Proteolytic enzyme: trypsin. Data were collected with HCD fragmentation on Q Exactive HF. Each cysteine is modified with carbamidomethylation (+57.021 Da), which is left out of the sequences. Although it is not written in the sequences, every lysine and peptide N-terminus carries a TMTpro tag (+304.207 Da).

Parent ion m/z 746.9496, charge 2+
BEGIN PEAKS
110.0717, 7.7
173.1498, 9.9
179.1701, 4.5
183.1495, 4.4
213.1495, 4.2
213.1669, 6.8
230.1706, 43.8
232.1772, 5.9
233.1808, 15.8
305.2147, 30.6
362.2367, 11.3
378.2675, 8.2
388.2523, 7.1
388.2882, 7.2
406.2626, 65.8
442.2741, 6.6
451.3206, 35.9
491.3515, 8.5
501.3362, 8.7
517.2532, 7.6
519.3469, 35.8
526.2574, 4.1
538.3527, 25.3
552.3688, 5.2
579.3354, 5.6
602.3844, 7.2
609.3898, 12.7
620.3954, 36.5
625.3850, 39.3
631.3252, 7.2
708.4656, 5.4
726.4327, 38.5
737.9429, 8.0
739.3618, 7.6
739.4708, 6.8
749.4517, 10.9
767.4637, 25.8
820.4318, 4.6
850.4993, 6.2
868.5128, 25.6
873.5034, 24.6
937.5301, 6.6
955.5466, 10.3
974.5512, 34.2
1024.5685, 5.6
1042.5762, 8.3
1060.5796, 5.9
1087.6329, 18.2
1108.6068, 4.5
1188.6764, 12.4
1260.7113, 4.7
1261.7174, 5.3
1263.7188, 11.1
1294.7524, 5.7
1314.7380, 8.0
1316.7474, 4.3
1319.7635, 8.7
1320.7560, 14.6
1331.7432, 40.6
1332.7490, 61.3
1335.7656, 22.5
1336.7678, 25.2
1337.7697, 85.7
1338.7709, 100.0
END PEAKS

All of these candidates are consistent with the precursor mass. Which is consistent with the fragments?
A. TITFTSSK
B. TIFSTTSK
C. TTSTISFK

Answer: A

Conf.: 99%
What each peak is: 305.21: tag ion | 378.27: a(1) | 406.26: b(1) | 451.32: y(1) | 491.35: a(2) | 501.34: b(2)-H2O | 519.35: b(2) | 538.35: y(2) | 602.38: b(3)-H2O | 620.40: b(3) | 625.39: y(3) | 726.43: y(4) | 737.94: parent-H2O(2+) | 739.47: a(4) | 749.45: b(4)-H2O | 767.46: b(4) | 850.50: b(5)-H2O | 868.51: b(5) | 873.50: y(5) | 937.53: b(6)-H2O | 955.55: b(6) | 974.55: y(6) | 1024.57: b(7)-H2O | 1042.58: b(7) | 1087.63: y(7)